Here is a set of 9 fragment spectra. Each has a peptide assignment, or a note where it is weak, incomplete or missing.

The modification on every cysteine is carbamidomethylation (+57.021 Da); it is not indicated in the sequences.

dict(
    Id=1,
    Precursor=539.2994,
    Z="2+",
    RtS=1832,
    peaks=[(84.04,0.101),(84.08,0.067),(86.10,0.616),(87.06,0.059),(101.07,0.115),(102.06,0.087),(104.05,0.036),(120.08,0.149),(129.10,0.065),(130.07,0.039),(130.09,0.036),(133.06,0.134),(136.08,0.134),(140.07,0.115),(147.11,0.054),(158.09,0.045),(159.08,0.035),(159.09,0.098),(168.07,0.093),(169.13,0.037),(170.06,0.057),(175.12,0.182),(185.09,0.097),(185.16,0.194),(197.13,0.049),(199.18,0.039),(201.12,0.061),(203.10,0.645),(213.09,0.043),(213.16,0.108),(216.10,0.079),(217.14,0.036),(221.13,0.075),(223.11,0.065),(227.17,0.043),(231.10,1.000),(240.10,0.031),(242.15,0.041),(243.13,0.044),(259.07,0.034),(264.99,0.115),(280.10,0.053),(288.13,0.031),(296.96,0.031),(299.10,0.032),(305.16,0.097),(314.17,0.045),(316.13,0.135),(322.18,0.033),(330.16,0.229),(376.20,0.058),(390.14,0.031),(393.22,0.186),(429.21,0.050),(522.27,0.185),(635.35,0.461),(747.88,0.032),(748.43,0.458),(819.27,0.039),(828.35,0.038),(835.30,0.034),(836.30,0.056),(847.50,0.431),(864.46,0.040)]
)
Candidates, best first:
  TEVILEAFR (99%)
Elemental formula: C49H80N12O15; Bond coverage: 7 of 8; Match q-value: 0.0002; Residues whose order the peaks leave open: T1-E2
Fragment matches: y1+ 175.12, y2+ 322.18, y3+ 393.22, y4+ 522.27, y5+ 635.35, y6+ 748.43, y7+ 847.50, b2+ 231.10, b3+ 330.16, y1-NH3+ 158.09, y2-NH3+ 305.16, y3-NH3+ 376.20, b2-H2O+ 213.09, a2+ 203.10, int VI-CO 185.16, int IL-CO 199.18, int VI 213.16, int IL 227.17, int LE 243.13, int LEA 314.17, E-H2O immonium 84.04, L/I immonium 86.10, E immonium 102.06, F immonium 120.08

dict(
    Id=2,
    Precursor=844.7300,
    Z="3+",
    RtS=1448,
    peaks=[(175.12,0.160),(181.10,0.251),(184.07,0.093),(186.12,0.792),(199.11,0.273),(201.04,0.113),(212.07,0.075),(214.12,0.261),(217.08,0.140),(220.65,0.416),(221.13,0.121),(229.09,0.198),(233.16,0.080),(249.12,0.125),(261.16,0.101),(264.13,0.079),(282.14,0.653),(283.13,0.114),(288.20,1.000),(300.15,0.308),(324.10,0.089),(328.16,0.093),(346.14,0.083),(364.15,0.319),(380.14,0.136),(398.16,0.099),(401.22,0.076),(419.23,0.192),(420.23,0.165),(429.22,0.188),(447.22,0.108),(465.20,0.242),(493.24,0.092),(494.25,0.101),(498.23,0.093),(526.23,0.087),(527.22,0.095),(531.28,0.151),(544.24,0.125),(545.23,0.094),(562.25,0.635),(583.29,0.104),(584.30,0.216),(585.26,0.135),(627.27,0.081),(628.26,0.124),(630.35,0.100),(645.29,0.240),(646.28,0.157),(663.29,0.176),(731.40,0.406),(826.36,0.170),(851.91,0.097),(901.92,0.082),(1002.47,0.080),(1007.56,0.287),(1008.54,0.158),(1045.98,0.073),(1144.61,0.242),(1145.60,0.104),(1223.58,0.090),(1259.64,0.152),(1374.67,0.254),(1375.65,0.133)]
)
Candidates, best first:
  NVNNSSNTNNVDDHYITVQDIR (99%)
Elemental formula: C103H162N34O41; Bond coverage: 14 of 21; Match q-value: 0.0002; Residues whose order the peaks leave open: N1-V2, S6-N7, T8-V11, Y15-I16, Q19-D20
Fragment matches: y1+ 175.12, y2+ 288.20, y4+ 531.28, y5+ 630.35, y6+ 731.40, y8+ 1007.56, y9+ 1144.61, y10+ 1259.64, y11+ 1374.67, y15++ 901.92, y17++ 1002.47, y18++ 1045.98, b2+ 214.12, b3+ 328.16, a2+ 186.12

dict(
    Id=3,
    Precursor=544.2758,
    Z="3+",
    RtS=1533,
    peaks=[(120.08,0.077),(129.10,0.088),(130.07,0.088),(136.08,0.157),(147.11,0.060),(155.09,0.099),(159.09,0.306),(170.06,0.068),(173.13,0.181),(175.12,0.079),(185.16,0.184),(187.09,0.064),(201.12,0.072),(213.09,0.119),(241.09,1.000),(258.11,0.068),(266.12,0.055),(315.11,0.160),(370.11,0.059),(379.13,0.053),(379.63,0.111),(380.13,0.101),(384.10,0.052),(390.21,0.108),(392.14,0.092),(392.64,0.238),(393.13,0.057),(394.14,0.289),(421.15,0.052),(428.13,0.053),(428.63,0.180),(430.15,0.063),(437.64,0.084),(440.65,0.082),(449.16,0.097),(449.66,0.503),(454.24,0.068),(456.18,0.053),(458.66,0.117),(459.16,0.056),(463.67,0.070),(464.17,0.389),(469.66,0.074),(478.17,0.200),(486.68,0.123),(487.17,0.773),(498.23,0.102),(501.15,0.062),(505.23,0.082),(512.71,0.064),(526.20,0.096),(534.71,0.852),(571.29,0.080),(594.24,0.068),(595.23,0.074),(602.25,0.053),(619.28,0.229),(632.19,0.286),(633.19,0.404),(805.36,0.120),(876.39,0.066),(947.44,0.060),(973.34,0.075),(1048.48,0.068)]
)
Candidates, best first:
  KQQWLAAWNDNTR (90%)
Elemental formula: C72H107N23O21; Bond coverage: 8 of 12; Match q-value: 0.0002; Residues whose order the peaks leave open: K1-W4, N11-T12
Fragment matches: y1+ 175.12, y3+ 390.21, y4+ 505.23, y5+ 619.28, y6+ 805.36, y7+ 876.39, y8+ 947.44, b4+ 571.29, y5-NH3+ 602.25, b2-H2O++ 120.08, W immonium 159.09

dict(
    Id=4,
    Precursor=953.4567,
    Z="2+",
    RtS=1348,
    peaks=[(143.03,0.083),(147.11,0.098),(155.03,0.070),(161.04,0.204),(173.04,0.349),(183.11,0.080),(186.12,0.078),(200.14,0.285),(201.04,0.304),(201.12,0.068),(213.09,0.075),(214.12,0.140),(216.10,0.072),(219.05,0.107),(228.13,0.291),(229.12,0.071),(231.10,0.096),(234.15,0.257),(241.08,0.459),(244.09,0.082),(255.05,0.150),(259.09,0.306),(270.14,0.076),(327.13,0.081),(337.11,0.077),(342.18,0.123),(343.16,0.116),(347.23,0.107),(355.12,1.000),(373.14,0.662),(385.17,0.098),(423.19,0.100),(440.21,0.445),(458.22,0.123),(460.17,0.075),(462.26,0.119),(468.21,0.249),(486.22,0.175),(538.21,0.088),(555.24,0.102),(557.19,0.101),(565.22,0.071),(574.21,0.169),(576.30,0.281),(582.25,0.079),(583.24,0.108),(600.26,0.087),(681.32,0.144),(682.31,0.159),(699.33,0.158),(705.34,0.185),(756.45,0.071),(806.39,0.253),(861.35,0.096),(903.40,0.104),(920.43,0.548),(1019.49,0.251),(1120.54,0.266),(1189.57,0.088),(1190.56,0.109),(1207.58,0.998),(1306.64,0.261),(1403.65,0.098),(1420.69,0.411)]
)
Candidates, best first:
  EENINVSTVNTENDISK (99%)
Elemental formula: C77H128N22O34; Bond coverage: 15 of 16; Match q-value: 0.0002; Residues whose order the peaks leave open: none
Fragment matches: y1+ 147.11, y2+ 234.15, y3+ 347.23, y4+ 462.26, y5+ 576.30, y6+ 705.34, y7+ 806.39, y8+ 920.43, y9+ 1019.49, y10+ 1120.54, y11+ 1207.58, y12+ 1306.64, y13+ 1420.69, b2+ 259.09, b3+ 373.14, b4+ 486.22, b5+ 600.26, b6+ 699.33, y8-NH3+ 903.40, y11-H2O+ 1189.57, y11-NH3+ 1190.56, y13-NH3+ 1403.65, b2-H2O+ 241.08, b3-H2O+ 355.12, b4-H2O+ 468.21, b5-H2O+ 582.25, b5-NH3+ 583.24, b6-H2O+ 681.32, b6-NH3+ 682.31, a2+ 231.10, a4+ 458.22, int TV-H2O 183.11, int NV-CO 186.12, int NI-CO 200.14, int TV 201.12, int NV 214.12, int NT 216.10, int NI 228.13, int DI 229.12, int EN 244.09, int NIN 342.18, int NDI 343.16

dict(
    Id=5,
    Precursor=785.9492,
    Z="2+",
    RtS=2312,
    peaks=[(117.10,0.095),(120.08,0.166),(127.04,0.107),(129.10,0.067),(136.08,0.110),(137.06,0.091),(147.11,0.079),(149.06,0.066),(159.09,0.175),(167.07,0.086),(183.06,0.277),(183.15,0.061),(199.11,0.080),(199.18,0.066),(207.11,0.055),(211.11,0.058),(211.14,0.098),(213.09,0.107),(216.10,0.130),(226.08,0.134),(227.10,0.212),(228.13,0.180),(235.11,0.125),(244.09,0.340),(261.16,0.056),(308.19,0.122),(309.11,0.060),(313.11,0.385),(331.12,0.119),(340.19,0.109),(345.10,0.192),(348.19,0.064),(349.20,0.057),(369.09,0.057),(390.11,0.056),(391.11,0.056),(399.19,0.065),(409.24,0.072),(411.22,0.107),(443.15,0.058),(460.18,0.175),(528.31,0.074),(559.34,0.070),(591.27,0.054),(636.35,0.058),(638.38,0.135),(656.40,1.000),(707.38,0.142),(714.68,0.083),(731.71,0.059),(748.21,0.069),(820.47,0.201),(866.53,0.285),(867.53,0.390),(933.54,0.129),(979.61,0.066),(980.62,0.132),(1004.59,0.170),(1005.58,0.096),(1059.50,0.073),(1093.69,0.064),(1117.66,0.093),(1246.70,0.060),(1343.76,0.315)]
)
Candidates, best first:
  VQPELAILAVNTFR (99%)
Elemental formula: C72H119N19O20; Bond coverage: 8 of 13; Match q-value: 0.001; Residues whose order the peaks leave open: V1-Q2, V10-R14
Fragment matches: y5+ 636.35, y6+ 707.38, y7+ 820.47, y8+ 933.54, y9+ 1004.59, y10+ 1117.66, y10++ 559.34, y11+ 1246.70, y12+ 1343.76, b2+ 228.13, b2-NH3+ 211.11, F immonium 120.08
Looks chimeric with: NESFLLPLPPLTTK/2 at m/z 785.45, with y1+ 147.11, b2+ 244.09, b3+ 331.12, b5+ 591.27, y6+ 656.40, y8+ 866.53, y9+ 979.61

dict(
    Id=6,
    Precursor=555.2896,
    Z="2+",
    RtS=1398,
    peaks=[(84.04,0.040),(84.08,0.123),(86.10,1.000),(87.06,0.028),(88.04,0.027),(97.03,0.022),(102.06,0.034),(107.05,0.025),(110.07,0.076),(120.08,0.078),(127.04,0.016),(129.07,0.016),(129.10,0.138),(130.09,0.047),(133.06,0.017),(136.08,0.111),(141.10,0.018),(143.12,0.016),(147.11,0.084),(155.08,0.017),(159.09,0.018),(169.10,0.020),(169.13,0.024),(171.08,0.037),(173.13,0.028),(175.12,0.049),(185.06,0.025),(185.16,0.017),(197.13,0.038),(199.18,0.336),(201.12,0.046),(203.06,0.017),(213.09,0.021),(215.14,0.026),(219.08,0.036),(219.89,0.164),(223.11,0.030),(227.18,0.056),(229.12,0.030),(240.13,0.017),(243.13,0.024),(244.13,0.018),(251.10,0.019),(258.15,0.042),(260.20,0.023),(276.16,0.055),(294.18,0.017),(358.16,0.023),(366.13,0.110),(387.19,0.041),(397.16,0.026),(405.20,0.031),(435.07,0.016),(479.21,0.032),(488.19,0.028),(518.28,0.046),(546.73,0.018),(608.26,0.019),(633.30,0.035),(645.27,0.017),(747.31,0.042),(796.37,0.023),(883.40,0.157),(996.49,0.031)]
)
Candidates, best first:
  IISYDLEEK (99%)
Elemental formula: C50H80N10O18; Bond coverage: 8 of 8; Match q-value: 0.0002; Residues whose order the peaks leave open: none
Fragment matches: y1+ 147.11, y2+ 276.16, y3+ 405.20, y4+ 518.28, y5+ 633.30, y6+ 796.37, y7+ 883.40, y8+ 996.49, b2+ 227.18, y1-H2O+ 129.10, y1-NH3+ 130.09, y2-H2O+ 258.15, y3-H2O+ 387.19, a2+ 199.18, int IS-CO 173.13, int IS 201.12, int LE-CO 215.14, int SY-CO 223.11, int DL 229.12, int LE 243.13, int SY 251.10, int DLE 358.16, int SYD 366.13, int ISYD 479.21, E-H2O immonium 84.04, K-NH3 immonium 84.08, L/I immonium 86.10, D immonium 88.04, E immonium 102.06, Y immonium 136.08

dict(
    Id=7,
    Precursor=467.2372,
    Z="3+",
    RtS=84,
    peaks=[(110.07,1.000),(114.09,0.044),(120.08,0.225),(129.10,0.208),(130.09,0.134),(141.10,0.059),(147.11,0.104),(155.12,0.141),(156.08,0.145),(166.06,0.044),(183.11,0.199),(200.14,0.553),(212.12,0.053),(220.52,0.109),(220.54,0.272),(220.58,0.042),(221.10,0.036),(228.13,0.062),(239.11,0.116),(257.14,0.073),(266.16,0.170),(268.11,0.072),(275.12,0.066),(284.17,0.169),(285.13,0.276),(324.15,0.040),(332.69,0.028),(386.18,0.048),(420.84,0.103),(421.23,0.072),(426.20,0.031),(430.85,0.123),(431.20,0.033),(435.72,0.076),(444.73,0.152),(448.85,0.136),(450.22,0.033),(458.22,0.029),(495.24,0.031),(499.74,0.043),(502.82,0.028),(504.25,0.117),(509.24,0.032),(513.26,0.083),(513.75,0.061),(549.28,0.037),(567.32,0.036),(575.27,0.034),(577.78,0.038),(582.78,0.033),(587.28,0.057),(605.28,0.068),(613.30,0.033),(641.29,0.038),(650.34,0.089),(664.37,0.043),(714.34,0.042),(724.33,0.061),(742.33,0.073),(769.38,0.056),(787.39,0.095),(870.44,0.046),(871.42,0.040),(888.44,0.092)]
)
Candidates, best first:
  NLFHTHTQHHK (99%)
Elemental formula: C62H90N22O16; Bond coverage: 9 of 10; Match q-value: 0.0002; Residues whose order the peaks leave open: N1-L2
Fragment matches: y1+ 147.11, y2+ 284.17, y3+ 421.23, y4+ 549.28, y5+ 650.34, y6+ 787.39, y7+ 888.44, y7++ 444.73, y8++ 513.26, b2+ 228.13, b5+ 613.30, y1-H2O+ 129.10, y1-NH3+ 130.09, y2-H2O+ 266.16, y6-H2O+ 769.38, y7-H2O+ 870.44, y7-NH3+ 871.42, y7-H2O++ 435.72, y8-H2O++ 504.25, y9-H2O++ 577.78, b4-NH3+ 495.24, a2+ 200.14, int HT-H2O 221.10, int HT 239.11, int FH-CO 257.14, int HH 275.12, int FH 285.13, int FHT 386.18, H immonium 110.07, F immonium 120.08

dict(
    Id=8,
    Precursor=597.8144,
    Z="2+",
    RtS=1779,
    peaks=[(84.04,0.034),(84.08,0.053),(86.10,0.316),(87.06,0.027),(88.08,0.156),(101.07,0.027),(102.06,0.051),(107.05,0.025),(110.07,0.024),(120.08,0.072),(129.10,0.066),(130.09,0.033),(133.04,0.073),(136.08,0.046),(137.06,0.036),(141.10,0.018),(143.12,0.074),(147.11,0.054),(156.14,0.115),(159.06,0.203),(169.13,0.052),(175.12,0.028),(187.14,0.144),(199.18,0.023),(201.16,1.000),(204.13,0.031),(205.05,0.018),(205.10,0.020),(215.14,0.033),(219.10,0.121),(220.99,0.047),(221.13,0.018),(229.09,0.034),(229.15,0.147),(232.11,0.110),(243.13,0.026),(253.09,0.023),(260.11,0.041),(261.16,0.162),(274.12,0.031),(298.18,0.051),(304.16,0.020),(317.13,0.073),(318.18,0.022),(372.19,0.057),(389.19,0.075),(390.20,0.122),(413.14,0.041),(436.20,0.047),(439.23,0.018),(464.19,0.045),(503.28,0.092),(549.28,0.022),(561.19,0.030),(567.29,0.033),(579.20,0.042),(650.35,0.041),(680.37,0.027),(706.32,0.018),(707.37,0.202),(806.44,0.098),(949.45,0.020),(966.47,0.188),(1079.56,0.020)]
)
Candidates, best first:
  TLTFVDLEEK (60%)
Fragment matches: y1+ 147.11, b2+ 215.14, y1-H2O+ 129.10, y1-NH3+ 130.09, b3-H2O+ 298.18, a2+ 187.14, E-H2O immonium 84.04, K-NH3 immonium 84.08, L/I immonium 86.10, E immonium 102.06, F immonium 120.08

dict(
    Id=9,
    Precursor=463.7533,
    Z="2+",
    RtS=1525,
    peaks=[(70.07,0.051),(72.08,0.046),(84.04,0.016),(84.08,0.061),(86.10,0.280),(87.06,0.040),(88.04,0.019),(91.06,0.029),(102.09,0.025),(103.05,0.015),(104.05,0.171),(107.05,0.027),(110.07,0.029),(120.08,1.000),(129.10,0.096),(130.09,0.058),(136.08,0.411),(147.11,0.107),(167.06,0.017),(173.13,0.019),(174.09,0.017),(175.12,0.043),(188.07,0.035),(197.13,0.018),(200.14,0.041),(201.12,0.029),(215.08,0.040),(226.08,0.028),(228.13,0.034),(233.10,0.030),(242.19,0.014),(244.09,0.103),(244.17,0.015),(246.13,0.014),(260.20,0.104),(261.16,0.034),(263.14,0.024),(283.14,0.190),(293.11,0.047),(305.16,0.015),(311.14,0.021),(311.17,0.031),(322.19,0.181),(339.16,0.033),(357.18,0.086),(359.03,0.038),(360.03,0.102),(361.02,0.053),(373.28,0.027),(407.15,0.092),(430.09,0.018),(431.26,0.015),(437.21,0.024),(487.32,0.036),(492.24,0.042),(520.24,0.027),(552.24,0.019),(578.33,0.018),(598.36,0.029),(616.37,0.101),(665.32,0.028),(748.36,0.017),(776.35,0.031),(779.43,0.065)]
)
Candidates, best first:
  FYENILK (99%)
Elemental formula: C45H67N9O12; Bond coverage: 6 of 6; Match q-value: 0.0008; Residues whose order the peaks leave open: none
Fragment matches: y1+ 147.11, y2+ 260.20, y3+ 373.28, y4+ 487.32, y4++ 244.17, y5+ 616.37, y6+ 779.43, b2+ 311.14, y1-H2O+ 129.10, y1-NH3+ 130.09, y2-H2O+ 242.19, y5-H2O+ 598.36, a2+ 283.14, int NI-CO 200.14, int EN-H2O 226.08, int NI 228.13, int EN 244.09, int YE 293.11, int ENI-H2O 339.16, int ENI 357.18, int YEN 407.15, int YENI 520.24, E-H2O immonium 84.04, K-NH3 immonium 84.08, L/I immonium 86.10, N immonium 87.06, F immonium 120.08, Y immonium 136.08

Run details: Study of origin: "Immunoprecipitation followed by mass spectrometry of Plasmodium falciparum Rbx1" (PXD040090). The sample was taken from Plasmodium falciparum 3D7. Sample details: treatment: Myc-Trap immunoprecipitation; extract: anti-Myc immunoprecipitate eluate. The proteins were cleaved with trypsin. These are HCD spectra acquired on Q Exactive HF.